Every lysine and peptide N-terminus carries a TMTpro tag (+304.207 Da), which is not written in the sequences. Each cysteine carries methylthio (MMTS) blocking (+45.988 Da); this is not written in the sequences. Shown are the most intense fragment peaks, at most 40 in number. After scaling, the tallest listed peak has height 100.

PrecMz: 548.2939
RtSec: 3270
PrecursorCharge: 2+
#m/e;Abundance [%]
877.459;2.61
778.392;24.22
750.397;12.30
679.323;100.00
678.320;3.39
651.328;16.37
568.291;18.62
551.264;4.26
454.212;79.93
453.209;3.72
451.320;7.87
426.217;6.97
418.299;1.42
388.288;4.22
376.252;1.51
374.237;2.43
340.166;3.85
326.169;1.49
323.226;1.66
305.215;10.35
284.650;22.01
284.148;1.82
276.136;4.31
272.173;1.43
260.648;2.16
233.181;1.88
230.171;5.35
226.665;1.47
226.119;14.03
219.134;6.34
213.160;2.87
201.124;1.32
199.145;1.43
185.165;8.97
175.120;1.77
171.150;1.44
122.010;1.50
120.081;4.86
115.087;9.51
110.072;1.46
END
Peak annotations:
219.13,y2
454.21,b1
551.26,b2
679.32,b3
778.39,b4
877.46,b5
201.12,y2-H2O
426.22,a1
651.33,a3
750.40,a4
171.15,internal VV-CO
185.17,internal VI-CO
199.15,internal VV
213.16,internal VI
226.12,internal PQ
305.22,cleaved tag
Proposed sequence: CPQVVIS
Conf.: 0.95
Molecular formula: C41[13C]7H83N9[15N]2O13S2
Monoisotopic mass: 1094.5789 Da
Intensity explained: 73%
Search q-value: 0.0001
Source protein: Chromobox protein homolog 1 (CBX1, P83916)
Protein positions: 156-162
Taxon: Homo sapiens
Order not fixed by the main ion series: I6-S7

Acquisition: Organism of origin: Homo sapiens. Protease: trypsin. Run on Orbitrap Exploris 480, fragmented with HCD.